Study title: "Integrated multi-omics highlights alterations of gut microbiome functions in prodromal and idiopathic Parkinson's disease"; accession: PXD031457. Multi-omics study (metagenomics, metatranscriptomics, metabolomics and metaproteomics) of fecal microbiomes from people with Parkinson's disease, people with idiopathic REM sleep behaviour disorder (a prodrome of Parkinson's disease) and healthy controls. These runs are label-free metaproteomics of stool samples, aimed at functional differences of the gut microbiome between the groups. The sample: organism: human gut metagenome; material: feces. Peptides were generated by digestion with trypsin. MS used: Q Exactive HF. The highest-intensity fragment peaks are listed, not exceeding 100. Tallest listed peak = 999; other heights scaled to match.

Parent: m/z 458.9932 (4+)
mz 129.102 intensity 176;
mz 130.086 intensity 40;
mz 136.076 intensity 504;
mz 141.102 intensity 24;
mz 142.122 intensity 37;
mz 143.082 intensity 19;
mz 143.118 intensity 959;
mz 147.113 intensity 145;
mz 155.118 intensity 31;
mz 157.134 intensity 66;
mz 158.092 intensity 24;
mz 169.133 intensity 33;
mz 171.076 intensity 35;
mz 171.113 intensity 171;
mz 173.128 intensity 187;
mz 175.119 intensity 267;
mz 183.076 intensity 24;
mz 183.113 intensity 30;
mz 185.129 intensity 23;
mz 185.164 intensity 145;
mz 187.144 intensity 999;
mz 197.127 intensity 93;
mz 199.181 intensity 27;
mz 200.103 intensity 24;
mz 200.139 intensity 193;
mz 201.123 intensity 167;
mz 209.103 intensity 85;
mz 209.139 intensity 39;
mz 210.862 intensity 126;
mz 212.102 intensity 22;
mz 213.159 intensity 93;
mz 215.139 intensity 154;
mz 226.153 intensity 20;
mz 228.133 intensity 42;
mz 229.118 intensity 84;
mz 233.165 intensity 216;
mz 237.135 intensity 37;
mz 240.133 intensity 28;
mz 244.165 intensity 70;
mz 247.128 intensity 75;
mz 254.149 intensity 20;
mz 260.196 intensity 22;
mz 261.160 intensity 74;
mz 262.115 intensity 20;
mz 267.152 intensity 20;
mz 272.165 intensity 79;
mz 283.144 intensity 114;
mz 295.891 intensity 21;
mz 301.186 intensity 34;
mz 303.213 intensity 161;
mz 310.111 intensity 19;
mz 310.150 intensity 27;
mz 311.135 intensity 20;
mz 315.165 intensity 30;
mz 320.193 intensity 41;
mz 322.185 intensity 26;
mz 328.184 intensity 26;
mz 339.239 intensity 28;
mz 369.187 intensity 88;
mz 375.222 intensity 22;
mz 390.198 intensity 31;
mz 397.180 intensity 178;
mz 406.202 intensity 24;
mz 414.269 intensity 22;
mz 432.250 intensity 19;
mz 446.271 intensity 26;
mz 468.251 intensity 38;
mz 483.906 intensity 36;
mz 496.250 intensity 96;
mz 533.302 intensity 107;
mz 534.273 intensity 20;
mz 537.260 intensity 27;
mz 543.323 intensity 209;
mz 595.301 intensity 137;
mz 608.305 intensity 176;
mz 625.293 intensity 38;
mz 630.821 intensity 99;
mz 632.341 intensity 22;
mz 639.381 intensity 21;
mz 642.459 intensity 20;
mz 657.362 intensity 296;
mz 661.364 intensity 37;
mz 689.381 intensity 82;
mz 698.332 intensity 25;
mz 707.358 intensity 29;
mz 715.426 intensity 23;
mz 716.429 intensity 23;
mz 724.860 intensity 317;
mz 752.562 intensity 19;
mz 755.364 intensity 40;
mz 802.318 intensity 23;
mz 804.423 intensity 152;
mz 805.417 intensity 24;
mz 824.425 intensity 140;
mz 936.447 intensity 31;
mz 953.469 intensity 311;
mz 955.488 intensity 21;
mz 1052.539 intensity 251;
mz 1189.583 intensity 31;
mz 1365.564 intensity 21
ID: GITISTAHVEYQTEKR
Probability: 99%
Modified residues: none; Elemental formula: C79H129N23O27; Precursor mass error: +0.5 ppm; Intensity explained: 41%; Neutral mass: 1831.944 Da; Order not shown by the fragments: G1-I2, S5-T6
Labelled peaks:
y1 +R 175.119
y2 +K 303.213
y3 +E 432.250
y4 +T 533.302
y4++ 267.152
y5 +Q 661.364
y6 +Y 824.425
y7 +E 953.469
y8 +V 1052.539
y9 +H 1189.583
y9++ 595.301
y10++ +A 630.821
y12++ +ST 724.860
b2 +GI 171.113
b3 +T 272.165
y1-NH3 158.092
y5-H2O++ 322.185
y7-NH3 936.447
b3-H2O 254.149
a2 143.118
a3 244.165
int. TAH 310.150
int. STAH 397.180
imm Y 136.076